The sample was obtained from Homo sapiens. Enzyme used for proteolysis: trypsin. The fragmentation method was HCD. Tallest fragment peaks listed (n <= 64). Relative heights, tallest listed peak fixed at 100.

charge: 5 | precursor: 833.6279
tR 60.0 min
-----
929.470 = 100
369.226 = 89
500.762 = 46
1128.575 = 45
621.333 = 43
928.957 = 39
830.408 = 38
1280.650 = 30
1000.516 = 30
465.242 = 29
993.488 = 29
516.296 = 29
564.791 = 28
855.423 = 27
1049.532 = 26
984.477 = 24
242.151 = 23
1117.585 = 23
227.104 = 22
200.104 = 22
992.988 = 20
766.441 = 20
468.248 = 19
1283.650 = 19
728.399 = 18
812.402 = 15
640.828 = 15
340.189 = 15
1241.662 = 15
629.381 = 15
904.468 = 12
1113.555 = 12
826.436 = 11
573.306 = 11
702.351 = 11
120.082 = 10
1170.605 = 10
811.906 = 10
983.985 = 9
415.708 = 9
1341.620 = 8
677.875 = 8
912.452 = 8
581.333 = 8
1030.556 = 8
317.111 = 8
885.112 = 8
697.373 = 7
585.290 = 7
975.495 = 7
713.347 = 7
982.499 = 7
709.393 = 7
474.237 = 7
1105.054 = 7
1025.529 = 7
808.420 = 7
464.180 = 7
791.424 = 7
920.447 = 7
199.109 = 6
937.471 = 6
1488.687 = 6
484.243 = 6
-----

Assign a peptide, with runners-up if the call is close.
TPFQVEQVAQLLTGSPELQLQFSNDIYSTYHLFPPR
Confidence: high, 95%

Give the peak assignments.
369.226 is y3 +PPR | 516.296 is y4 +F | 629.381 is y5 +L | 766.441 is y6 +H | 1030.556 is y8 +TY | 1117.585 is y9 +S | 1280.650 is y10 +Y | 640.828 is y10++ | 697.373 is y11++ +I | 811.906 is y13++ +ND | 855.423 is y14++ +S | 928.957 is y15++ +F | 992.988 is y16++ +Q | 1049.532 is y17++ +L | 1113.555 is y18++ +Q | 937.471 is y24+++ | 199.109 is b2 +TP | 474.237 is b4 +FQ | 573.306 is b5 +V | 702.351 is b6 +E | 830.408 is b7 +Q | 929.470 is b8 +V | 1000.516 is b9 +A | 1128.575 is b10 +Q | 1241.662 is b11 +L | 920.447 is y15-NH3++ | 983.985 is y16-H2O++ | 984.477 is y16-NH3++ | 1105.054 is y18-NH3++ | 812.402 is b7-H2O | 912.452 is b8-NH3 | 982.499 is b9-H2O | 200.104 is internal-AQ | 227.104 is internal-PE | 242.151 is internal-QL | 317.111 is internal-SND | 340.189 is internal-PEL | 464.180 is internal-FSND | 468.248 is internal-PELQ | 581.333 is internal-PELQL | 709.393 is internal-PELQLQ | 120.082 is imm. F | 993.488 is y16++ M+1

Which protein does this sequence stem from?
m7GpppX diphosphatase (DCPS, Q96C86), residues 87 to 122.

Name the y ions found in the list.
y3, y4, y5, y6, y8, y9, y10, y11, y13, y14, y15, y16, y17, y18 and y24.

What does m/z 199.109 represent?
The annotation at m/z 199.109 is b2, which stands for the first 2 residues (TP), charge 1+.

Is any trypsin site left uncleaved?
No, none.